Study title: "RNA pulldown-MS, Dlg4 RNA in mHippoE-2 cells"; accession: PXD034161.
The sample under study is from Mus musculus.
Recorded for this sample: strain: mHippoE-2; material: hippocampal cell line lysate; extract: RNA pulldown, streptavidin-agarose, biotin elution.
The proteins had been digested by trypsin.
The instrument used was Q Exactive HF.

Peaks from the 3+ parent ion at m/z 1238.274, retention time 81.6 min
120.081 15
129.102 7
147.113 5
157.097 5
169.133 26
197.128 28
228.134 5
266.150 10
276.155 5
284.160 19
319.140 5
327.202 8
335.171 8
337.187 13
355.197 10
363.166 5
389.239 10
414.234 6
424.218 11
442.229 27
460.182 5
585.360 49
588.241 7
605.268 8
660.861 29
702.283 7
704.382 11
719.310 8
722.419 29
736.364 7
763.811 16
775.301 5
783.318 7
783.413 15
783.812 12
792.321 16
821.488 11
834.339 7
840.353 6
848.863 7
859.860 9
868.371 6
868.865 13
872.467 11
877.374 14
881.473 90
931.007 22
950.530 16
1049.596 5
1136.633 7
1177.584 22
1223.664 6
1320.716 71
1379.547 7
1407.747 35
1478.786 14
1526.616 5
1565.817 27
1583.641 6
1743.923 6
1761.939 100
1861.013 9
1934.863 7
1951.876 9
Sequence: GTGFNQNN(deam)GTGSENFGLGVVPVSASPSSVEVHPVLEK [fairly confident]
Modified residues: deamidation on N8 | Chemical formula: C161H250N44O57 | Calculated mass: 3711.8016 Da | Share of listed intensity explained: 83% | Bonds covered: 23 of 36 | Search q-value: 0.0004 | Protein's organism: Mus musculus | Residues the ladder does not order: G1-F4, N5-Q6, G9-N14, L17-V19, P21-V22, P33-V34
Fragment matches: 120.081 Imm-F, 129.102 y1-18, 147.113 y1, 157.097 int GV, 169.133 int VP-28, 197.128 int VP, 228.134 int GLG, 266.150 int PVS-18, 276.155 y2, 284.160 int PVS, 319.140 int GFN, 327.202 int GLGV, 335.171 a4, 355.197 int PVSA, 363.166 b4, 389.239 y3, 442.229 int PVSAS, 460.182 b5-17, 585.360 y5, 588.241 b6-17, 605.268 b6, 660.861 y12(2+), 702.283 b7-17, 704.382 y13(2+), 719.310 b7, 722.419 y6, 783.413 y15(2+), 821.488 y7, 834.339 b8, 872.467 y17-18(2+), 881.473 y17(2+), 931.007 y18(2+), 950.530 y8, 1049.596 y9, 1136.633 y10, 1223.664 y11, 1320.716 y12, 1379.547 b14, 1407.747 y13, 1478.786 y14, 1526.616 b15, 1565.817 y15, 1583.641 b16, 1743.923 y17-18, 1761.939 y17, 1861.013 y18, 1934.863 b20-17, 1951.876 b20